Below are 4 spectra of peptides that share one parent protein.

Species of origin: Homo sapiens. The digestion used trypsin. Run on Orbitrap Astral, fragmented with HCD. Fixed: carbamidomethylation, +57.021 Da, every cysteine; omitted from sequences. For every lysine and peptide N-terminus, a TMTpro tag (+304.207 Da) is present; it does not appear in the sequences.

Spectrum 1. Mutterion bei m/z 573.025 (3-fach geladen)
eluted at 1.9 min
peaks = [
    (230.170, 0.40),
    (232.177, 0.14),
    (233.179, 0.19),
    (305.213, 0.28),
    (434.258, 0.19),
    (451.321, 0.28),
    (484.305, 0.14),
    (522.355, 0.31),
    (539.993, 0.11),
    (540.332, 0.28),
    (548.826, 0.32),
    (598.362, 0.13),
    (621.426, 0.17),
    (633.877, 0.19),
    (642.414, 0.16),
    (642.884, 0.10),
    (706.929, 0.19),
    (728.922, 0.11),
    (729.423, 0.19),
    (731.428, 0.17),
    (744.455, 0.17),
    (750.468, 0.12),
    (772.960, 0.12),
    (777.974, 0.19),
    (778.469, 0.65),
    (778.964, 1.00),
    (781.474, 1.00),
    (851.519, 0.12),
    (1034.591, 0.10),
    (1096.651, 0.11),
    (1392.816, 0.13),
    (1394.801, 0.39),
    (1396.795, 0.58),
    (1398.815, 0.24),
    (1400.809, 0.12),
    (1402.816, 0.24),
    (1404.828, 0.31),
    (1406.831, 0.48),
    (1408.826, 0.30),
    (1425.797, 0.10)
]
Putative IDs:
- EKTEVAK 99%
What each peak is:
cleaved tag 305.213
b1 434.258
y1 451.321
b3++ 484.305
y2 522.355
b4++ 548.826
b5++ 598.362
y3 621.426
b6++ 633.877
y6++ 642.414
y4 750.468
y5 851.519
b4 1096.651

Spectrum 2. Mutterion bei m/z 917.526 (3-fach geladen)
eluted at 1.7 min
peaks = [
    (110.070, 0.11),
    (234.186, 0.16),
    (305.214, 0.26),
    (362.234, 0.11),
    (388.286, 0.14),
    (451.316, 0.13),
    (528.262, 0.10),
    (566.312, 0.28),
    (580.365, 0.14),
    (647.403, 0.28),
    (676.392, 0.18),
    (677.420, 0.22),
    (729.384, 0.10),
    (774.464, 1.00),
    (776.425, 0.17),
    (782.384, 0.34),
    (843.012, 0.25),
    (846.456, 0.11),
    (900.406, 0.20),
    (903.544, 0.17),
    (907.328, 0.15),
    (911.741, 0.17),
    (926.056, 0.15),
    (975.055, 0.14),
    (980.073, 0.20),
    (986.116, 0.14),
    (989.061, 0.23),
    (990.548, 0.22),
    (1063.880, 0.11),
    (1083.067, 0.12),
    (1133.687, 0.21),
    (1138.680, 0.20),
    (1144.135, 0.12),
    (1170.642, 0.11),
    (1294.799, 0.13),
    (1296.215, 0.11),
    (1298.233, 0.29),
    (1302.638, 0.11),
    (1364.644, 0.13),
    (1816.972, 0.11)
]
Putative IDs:
- SSSTDQKDSKPPEK 99%
What each peak is:
cleaved tag 305.214
y1 451.316
b3 566.312
y2 580.365
y6++ 647.403
internal DQK 676.392
y3 677.420
b8++ 729.384
y4 774.464
b5 782.384
b10++ 989.061

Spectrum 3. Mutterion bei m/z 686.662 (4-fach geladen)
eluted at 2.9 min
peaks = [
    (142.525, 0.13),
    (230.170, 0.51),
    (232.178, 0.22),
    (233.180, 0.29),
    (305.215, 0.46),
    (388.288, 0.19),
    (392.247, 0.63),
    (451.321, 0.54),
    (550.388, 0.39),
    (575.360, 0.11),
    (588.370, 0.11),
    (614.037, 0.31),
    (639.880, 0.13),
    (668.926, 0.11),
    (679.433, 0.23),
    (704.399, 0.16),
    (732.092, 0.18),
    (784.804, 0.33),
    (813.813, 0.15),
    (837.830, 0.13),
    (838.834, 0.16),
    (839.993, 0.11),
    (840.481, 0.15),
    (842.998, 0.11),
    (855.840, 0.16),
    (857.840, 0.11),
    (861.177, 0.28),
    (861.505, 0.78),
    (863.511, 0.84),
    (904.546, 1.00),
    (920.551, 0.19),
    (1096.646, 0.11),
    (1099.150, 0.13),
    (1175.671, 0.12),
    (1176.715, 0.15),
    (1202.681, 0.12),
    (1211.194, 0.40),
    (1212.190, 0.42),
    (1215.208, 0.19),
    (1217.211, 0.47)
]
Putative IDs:
- SPVKEEEKPQEVK 99%
What each peak is:
cleaved tag 305.215
b1 392.247
y1 451.321
y2 550.388
b5++ 575.360
b3 588.370
b8+++ 614.037
b6++ 639.880
y6++ 668.926
y3 679.433
b7++ 704.399
b11+++ 732.092
y12+++ 784.804
y5 904.546
b8++ 920.551
y12++ 1176.715

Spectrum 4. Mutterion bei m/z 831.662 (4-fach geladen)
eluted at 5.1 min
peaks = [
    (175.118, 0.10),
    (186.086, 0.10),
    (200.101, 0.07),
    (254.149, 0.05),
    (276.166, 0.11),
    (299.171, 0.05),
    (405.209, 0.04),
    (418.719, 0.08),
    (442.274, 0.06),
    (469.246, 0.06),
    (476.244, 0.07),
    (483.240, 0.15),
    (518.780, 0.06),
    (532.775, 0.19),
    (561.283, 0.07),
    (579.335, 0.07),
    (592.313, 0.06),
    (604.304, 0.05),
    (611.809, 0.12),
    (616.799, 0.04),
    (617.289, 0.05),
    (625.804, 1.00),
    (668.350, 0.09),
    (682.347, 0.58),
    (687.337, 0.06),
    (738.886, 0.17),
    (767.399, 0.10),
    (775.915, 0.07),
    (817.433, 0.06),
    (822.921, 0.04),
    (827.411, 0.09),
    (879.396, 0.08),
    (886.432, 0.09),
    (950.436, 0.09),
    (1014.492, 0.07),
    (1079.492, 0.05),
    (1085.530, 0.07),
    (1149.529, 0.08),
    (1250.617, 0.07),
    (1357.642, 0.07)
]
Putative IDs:
- HHQEEVGELLGQIQGSGAAQAQM(ox)QAETR 99%
What each peak is:
y1 175.118
internal GQ 186.086
internal AQ 200.101
y2 276.166
internal LGQ 299.171
y3 405.209
b4++ 418.719
b1 442.274
y4 476.244
b5++ 483.240
b6++ 532.775
b7++ 561.283
b2 579.335
b13+++ 592.313
y5 604.304
b8-H2O++ 616.799
b8-NH3++ 617.289
b8++ 625.804
b9++ 682.347
y6-CH4SO 687.337
b10++ 738.886
b11++ 767.399
b12-NH3++ 822.921
precursor-NH3++++ 827.411
y7 879.396
y8-CH4SO 886.432
y8 950.436
y9-CH4SO 1014.492
y10-CH4SO 1085.530
y10 1149.529
b8 1250.617
y14-CH4SO 1357.642

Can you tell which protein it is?
Neurofilament heavy polypeptide (NEFH, P12036).

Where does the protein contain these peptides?
HHQEEVGELLGQIQGSGAAQAQMQAETR (233-260), SPVKEEEKPQEVK (822-834), EKTEVAK (924-930), SSSTDQKDSKPPEK (997-1010).

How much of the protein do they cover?
A total of 62 of 1020 residues (6%).